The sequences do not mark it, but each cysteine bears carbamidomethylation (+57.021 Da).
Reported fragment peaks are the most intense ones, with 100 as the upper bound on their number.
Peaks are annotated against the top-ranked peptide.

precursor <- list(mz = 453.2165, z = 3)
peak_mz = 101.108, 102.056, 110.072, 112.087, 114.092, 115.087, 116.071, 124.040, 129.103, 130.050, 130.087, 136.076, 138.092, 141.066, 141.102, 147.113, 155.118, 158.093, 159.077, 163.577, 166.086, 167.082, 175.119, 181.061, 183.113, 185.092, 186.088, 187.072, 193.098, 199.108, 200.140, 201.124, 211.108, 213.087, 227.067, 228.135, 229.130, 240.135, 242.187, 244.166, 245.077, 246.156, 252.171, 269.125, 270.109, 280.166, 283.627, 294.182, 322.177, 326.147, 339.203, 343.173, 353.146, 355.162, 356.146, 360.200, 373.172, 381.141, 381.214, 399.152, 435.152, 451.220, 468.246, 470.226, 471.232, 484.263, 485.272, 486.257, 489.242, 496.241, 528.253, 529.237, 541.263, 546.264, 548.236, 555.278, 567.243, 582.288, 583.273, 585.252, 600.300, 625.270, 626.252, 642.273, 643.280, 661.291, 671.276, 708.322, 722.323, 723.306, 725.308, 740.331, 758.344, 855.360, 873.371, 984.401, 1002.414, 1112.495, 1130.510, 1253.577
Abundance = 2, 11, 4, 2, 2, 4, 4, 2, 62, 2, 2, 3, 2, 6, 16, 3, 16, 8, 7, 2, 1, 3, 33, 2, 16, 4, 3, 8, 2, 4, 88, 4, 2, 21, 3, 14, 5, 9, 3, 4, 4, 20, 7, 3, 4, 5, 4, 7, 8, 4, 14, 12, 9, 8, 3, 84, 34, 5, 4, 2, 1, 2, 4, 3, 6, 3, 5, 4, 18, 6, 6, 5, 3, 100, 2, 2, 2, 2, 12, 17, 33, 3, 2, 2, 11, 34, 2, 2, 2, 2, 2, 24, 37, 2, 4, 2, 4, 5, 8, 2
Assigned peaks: 101.108 is imm(K) | 102.056 is imm(E) | 112.087 is imm(R-17) | 158.093 is y1-17 | 159.077 is internal-GE-28 | 175.119 is y1 | 185.092 is internal-DP-28 | 186.088 is internal-NA | 187.072 is internal-GE | 200.140 is a2 | 211.108 is b2-17 | 213.087 is internal-DP | 227.067 is internal-ED-18 | 228.135 is b2 | 229.130 is y2-17 | 242.187 is internal-IK | 245.077 is internal-ED | 246.156 is y2 | 270.109 is internal-PDG | 339.203 is b3-17 | 343.173 is y3-17 | 355.162 is internal-KED-18 | 360.200 is y3 | 373.172 is internal-KED | 399.152 is internal-PDGE | 468.246 is b4-17 | 470.226 is internal-KEDP | 471.232 is y4-18 | 485.272 is b4 | 486.257 is internal-IKED | 489.242 is y4 | 528.253 is y5-18 | 529.237 is y5-17 | 546.264 is y5 | 548.236 is b10-17^2 | 582.288 is b5-18 | 583.273 is b5-17 | 600.300 is b5 | 643.280 is y6-18 | 661.291 is y6 | 740.331 is y7-18 | 758.344 is y7 | 855.360 is y8-18 | 873.371 is y8 | 984.401 is y9-18 | 1002.414 is y9 | 1112.495 is b10 | 1130.510 is y10
Proposed sequence: NIKEDPDGENAR (confidence 99%)
Modifications: none
Elemental formula: C54H88N18O23
Calculated mass: 1356.6270 Da
Protein match: Myelin expression factor 2 (Myef2, Q8C854)
Protein positions: 163-174
Organism: Mus musculus
Observed mass: 1356.628 Da
Order taken from the database: N1-I2

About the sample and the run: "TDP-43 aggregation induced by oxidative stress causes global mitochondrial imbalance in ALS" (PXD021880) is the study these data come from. The sample was sourced from Mus musculus. The protease used was trypsin. The instrument was Q Exactive HF. Multiply charged fragments may be listed at their singly charged m/z, since the data were charge-deconvoluted.